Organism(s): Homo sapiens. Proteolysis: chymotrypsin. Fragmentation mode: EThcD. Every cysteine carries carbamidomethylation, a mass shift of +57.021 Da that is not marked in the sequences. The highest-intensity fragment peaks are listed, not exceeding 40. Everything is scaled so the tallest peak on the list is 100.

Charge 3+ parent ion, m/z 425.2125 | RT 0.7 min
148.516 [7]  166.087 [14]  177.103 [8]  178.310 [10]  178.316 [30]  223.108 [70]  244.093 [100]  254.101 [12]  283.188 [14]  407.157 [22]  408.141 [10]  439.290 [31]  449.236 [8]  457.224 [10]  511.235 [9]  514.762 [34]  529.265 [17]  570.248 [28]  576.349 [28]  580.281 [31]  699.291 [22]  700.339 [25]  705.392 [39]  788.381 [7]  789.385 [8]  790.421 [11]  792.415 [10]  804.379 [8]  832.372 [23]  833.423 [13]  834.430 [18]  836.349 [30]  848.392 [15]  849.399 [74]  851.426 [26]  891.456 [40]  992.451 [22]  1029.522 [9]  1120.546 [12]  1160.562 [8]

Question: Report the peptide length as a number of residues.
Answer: Residue count: 10.

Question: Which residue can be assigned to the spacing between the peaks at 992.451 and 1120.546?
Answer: It works out to 128.095, which fits lysine (K) (residue mass 128.095).

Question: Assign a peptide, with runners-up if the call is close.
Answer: HKRHEEGHML
Match confidence: 0.99

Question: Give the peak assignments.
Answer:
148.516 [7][?]  166.087 [14][?]  177.103 [8][?]  178.310 [10][?]  178.316 [30][?]  223.108 [70][?]  244.093 [100][?]  254.101 [12][?]  283.188 [14][c2]  407.157 [22][?]  408.141 [10][?]  439.290 [31][c3]  449.236 [8][?]  457.224 [10][y4]  511.235 [9][?]  514.762 [34][c8++]  529.265 [17][?]  570.248 [28][z5]  576.349 [28][c4]  580.281 [31][c9++]  699.291 [22][z6]  700.339 [25][?]  705.392 [39][c5]  788.381 [7][?]  789.385 [8][?]  790.421 [11][?]  792.415 [10][?]  804.379 [8][?]  832.372 [23][?]  833.423 [13][c6-H]  834.430 [18][c6]  836.349 [30][z7]  848.392 [15][?]  849.399 [74][?]  851.426 [26][?]  891.456 [40][c7]  992.451 [22][z8]  1029.522 [9][?]  1120.546 [12][z9]  1160.562 [8][?]

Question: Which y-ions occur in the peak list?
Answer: y4.

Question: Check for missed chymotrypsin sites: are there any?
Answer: Missed cleavages: none.